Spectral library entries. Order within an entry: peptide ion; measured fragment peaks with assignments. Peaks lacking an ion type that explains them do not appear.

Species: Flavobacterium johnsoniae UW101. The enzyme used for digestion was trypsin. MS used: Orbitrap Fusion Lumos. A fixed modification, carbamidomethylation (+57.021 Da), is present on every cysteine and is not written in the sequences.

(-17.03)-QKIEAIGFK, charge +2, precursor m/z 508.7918
"129.102","1.00" (y1-H2O)
"130.086","0.31" (y1-NH3)
"147.112","0.30" (y1)
"240.134","0.84" (b2)
"294.182","0.23" (y2)
"335.207","0.23" (b3-H2O)
"351.202","0.73" (y3)
"353.218","0.25" (b3)
"464.289","0.18" (y4)
"535.322","0.31" (y5)
"664.364","0.62" (y6)
"777.449","0.56" (y7)
Chance of being right: 99%

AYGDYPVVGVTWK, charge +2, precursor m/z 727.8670
"129.102","0.16" (y1-H2O)
"136.075","0.83" (Imm-Y)
"147.113","0.08" (y1)
"169.133","0.11" (PV-CO internal)
"197.128","0.13" (PV internal)
"207.112","0.91" (a2)
"235.107","0.31" (b2)
"292.129","0.15" (b3)
"333.191","0.12" (y2)
"336.118","0.30" (YGD internal)
"353.217","0.19" (PVVG internal)
"379.162","0.09" (a4)
"407.156","0.27" (b4)
"434.240","0.30" (y3)
"452.286","0.13" (PVVGV internal)
"533.308","0.08" (y4)
"553.334","0.13" (PVVGVT internal)
"590.330","0.33" (y5)
"689.398","0.35" (y6)
"885.518","1.00" (y8)
"1048.578","0.22" (y9)
"1220.626","0.29" (y11)
Chance of being right: 99%

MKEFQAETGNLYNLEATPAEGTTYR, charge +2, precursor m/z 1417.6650
"285.155","0.10" (GNL internal)
"389.185","0.14" (b3)
"597.297","0.20" (y5)
"664.311","0.11" (b5)
"726.337","0.16" (y6)
"894.430","1.00" (y8)
"995.478","0.40" (y9)
"1066.515","0.33" (y10)
"1195.553","0.27" (y11)
"1308.641","0.32" (y12)
"1422.676","0.27" (y13)
"1585.740","0.36" (y14)
"1869.896","0.17" (y17)
Chance of being right: 99%

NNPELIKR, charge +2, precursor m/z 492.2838
"175.118","0.16" (y1)
"199.107","0.07" (PE-CO internal)
"201.097","0.06" (a2)
"212.066","0.25" (b2-NH3)
"227.102","0.09" (PE internal)
"229.092","0.18" (b2)
"303.214","0.04" (y2)
"340.186","0.03" (PEL internal)
"378.241","0.46" (y6 2+)
"416.296","0.07" (y3)
"426.753","0.03" (y7-NH3 2+)
"435.262","0.04" (y7 2+)
"483.768","0.05" (precursor-NH3 2+)
"529.381","0.20" (y4)
"658.422","0.16" (y5)
"738.450","0.05" (y6-NH3)
"755.475","1.00" (y6)
Chance of being right: 99%